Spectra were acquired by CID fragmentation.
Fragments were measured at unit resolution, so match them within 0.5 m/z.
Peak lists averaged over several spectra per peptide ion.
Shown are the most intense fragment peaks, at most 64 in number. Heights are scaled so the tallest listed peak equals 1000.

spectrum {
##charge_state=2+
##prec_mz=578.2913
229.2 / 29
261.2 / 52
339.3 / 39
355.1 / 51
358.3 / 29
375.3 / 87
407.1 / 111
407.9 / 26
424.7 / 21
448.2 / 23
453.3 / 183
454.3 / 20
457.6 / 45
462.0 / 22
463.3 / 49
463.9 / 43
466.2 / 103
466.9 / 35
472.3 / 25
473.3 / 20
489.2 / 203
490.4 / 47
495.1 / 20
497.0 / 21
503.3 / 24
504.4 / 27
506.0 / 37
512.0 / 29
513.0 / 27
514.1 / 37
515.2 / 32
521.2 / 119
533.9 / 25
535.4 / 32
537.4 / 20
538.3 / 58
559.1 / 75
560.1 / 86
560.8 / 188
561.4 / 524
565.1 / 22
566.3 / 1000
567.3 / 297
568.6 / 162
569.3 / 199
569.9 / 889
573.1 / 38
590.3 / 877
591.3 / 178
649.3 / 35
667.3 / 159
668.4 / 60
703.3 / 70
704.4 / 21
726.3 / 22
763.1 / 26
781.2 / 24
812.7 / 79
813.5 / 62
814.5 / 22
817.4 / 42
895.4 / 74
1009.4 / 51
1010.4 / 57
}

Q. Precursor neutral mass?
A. Mass (neutral) 1154.568 Da, computed as (m/z − 1.00728) × 2.

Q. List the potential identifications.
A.
1. Q[Gln->pyro-Glu]INNITNNNK 0.99

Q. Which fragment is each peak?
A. b5 (566.3), y5 (590.3), b5 M+1 (567.3), y4 (489.2), prec-H2O++ (569.3), b4 (453.3), y5 M+1 (591.3), b6 (667.3), y8++ (466.2), y3 (375.3), b8 (895.4), y6 (703.3), b6 M+1 (668.4), a5 (538.3), y2 (261.2), b9 (1009.4), y4 M+1 (490.4), y7 (817.4), b3 (339.3), b6-H2O (649.3), y4-NH3 (472.3), y6 M+1 (704.4), b4 M+1 (454.3)